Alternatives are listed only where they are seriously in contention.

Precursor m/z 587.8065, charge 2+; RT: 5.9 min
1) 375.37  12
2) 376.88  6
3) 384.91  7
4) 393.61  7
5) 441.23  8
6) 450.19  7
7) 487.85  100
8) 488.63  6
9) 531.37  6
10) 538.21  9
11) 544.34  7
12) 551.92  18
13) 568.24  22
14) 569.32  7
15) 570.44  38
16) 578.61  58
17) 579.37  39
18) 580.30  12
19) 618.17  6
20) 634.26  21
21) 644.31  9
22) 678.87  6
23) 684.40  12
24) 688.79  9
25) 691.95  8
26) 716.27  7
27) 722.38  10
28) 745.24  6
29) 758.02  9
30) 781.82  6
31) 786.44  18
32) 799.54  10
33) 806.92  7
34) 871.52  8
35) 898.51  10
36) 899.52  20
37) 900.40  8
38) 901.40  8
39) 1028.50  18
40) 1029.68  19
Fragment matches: y5 531.37, y9++ 487.85, b6 644.31, b8 786.44, b9 899.52, b10 1028.50, a9 871.52, parent-H2O++ 578.61, b9 M+1 900.40
Ranking:
- AESRAEAALEK: firm, 99%
Mods: none; Monoisotopic mass: 1173.5990 Da; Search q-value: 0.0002; Species: Rattus norvegicus; Observed mass: 1173.598 Da; Order not fixed by the main ion series: A1-E2, S3-E6

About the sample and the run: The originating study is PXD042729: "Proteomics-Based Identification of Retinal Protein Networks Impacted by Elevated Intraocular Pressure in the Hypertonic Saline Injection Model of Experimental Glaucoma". The material is from Rattus norvegicus. Experimental condition: strain: Brown Norway; material: retina; health: ocular hypertension; treatment: hypertonic saline episcleral vein injection; time: 3 weeks after ocular hypertension. Peptides were produced with trypsin as the protease. Instrument: LTQ Orbitrap Velos. Fragment masses are of low resolution, good to about 0.5 m/z.